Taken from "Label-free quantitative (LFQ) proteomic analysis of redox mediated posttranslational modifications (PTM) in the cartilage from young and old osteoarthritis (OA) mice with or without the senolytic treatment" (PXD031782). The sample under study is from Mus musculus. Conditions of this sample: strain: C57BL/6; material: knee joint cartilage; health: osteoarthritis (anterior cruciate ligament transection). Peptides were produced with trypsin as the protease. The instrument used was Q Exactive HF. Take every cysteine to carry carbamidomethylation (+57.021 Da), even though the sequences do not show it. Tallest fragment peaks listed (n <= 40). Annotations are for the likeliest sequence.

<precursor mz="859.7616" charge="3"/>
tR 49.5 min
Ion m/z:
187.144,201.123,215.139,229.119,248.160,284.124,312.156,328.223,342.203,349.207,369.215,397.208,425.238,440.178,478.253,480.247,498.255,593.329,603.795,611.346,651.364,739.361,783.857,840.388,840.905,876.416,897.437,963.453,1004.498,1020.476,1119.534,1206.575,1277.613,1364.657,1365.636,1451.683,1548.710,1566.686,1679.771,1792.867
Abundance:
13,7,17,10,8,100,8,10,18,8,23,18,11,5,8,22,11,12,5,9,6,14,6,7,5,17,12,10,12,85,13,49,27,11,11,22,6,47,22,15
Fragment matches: internal-IT-CO = 187.144 | internal-DI-CO = 201.123 | internal-IT = 215.139 | internal-DI = 229.119 | y2 = 248.160 | internal-PAD = 284.124 | internal-ITI = 328.223 | internal-LLD = 342.203 | y3 = 349.207 | internal-PADI = 397.208 | b5-H2O = 440.178 | y4 = 478.253 | internal-PADIT = 498.255 | y11^2+ = 603.795 | y6 = 739.361 | y15^2+ = 783.857 | y16^2+ = 840.388 | y7 = 876.416 | y8 = 963.453 | y9 = 1020.476 | y10 = 1119.534 | y11 = 1206.575 | y12 = 1277.613 | y13 = 1364.657 | y14 = 1451.683 | y15-H2O = 1548.710 | y15 = 1566.686 | y16 = 1679.771 | y17 = 1792.867
Matches:
1) SSPADITILLDSSASVGSHNFETTK 99%
Modifications: none | Monoisotopic mass: 2576.2606 Da | Mass error: +0.9 ppm | Intensity explained: 82% | Cleavages seen: 15 of 24 | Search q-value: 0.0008 | Source protein: Collagen alpha-1(VI) chain (Col6a1, Q04857) | Species: Mus musculus | Precursor neutral mass: 2576.263 Da | Stretches of unproven order: S1-I8, N20-F21, T24-K25